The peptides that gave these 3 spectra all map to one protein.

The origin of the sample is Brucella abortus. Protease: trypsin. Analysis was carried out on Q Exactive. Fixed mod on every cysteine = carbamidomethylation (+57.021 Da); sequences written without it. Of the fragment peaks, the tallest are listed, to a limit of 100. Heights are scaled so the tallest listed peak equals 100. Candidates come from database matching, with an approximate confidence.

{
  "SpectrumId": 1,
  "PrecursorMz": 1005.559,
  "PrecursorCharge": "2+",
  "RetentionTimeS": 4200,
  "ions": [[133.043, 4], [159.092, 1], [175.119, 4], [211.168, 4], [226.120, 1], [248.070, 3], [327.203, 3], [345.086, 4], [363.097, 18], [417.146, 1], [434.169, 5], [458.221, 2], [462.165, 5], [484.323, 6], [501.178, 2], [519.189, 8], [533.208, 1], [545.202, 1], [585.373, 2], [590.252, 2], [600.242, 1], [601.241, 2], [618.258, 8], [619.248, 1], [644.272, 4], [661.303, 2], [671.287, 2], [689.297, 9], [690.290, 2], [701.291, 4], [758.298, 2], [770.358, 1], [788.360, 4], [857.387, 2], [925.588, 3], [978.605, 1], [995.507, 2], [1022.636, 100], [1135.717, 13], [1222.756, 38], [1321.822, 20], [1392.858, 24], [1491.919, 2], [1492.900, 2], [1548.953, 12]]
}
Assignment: CSDVGVAVSIPGGLITPIVR - very strong
Peak annotations: 175.12: y1; 484.32: y4; 585.37: y5; 925.59: y9; 1022.64: y10; 1135.72: y11; 1222.76: y12; 1321.82: y13; 1392.86: y14; 1491.92: y15; 1548.95: y16; 248.07: b2; 363.10: b3; 462.17: b4; 519.19: b5; 618.26: b6; 689.30: b7; 788.36: b8; 345.09: b3-H2O; 501.18: b5-H2O; 600.24: b6-H2O; 671.29: b7-H2O; 770.36: b8-H2O; 857.39: b9-H2O; 133.04: a1; 434.17: a4; 661.30: a7; 327.20: internal VGVA

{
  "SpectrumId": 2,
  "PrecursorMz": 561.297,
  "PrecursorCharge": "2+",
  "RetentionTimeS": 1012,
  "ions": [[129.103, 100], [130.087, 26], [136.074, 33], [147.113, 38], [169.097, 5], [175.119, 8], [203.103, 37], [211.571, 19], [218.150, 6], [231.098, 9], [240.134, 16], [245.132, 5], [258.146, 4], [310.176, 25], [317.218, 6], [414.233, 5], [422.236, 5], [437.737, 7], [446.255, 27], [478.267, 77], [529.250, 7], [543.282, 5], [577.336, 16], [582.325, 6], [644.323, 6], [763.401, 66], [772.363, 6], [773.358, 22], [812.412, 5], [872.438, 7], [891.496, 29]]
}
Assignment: TEKGEVPAYK - very strong
Peak annotations: 147.11: y1; 310.18: y2; 478.27: y4; 577.34: y5; 763.40: y7; 891.50: y8; 446.26: y8^2+; 231.10: b2; 644.32: b6; 812.41: b8; 129.10: y1-H2O; 130.09: y1-NH3; 437.74: y8-NH3^2+; 203.10: a2; 169.10: internal PA; 240.13: internal EK-H2O; 258.15: internal EK; 414.23: internal KGEV; 136.07: immonium Y

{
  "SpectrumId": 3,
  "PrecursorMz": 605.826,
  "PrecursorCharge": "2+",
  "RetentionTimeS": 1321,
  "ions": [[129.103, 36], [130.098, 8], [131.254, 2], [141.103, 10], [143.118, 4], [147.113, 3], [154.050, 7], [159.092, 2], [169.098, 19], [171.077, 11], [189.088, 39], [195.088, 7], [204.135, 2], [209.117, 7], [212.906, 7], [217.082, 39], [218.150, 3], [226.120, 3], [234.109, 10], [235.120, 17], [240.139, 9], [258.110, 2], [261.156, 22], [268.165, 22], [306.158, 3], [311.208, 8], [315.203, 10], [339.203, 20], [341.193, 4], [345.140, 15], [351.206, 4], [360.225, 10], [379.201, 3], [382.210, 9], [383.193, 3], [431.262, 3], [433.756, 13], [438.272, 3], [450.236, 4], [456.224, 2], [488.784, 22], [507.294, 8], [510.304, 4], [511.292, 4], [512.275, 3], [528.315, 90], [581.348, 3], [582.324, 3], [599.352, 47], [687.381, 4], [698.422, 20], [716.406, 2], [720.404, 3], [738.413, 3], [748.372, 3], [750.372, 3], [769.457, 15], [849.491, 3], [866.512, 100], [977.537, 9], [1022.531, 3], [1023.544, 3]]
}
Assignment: SEQPAVAPAVNK - very strong
Peak annotations: 147.11: y1; 261.16: y2; 360.23: y3; 431.26: y4; 528.32: y5; 599.35: y6; 698.42: y7; 769.46: y8; 866.51: y9; 433.76: y9^2+; 217.08: b2; 345.14: b3; 129.10: y1-H2O; 511.29: y5-NH3; 582.32: y6-NH3; 849.49: y9-NH3; 977.54: y10-NH3; 189.09: a2; 141.10: internal PA-CO; 169.10: internal PA; 226.12: internal QP; 258.11: internal EQ; 268.17: internal PAV; 339.20: internal PAVA; 382.21: internal PAVN; 507.29: internal PAVAPA

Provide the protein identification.
Acetyltransferase component of pyruvate dehydrogenase complex (aceF, Q57D12).

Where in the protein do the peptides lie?
SEQPAVAPAVNK (125-136), TEKGEVPAYK (266-275), CSDVGVAVSIPGGLITPIVR (310-329).

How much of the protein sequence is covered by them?
9% of the protein: 42 of 447 residues.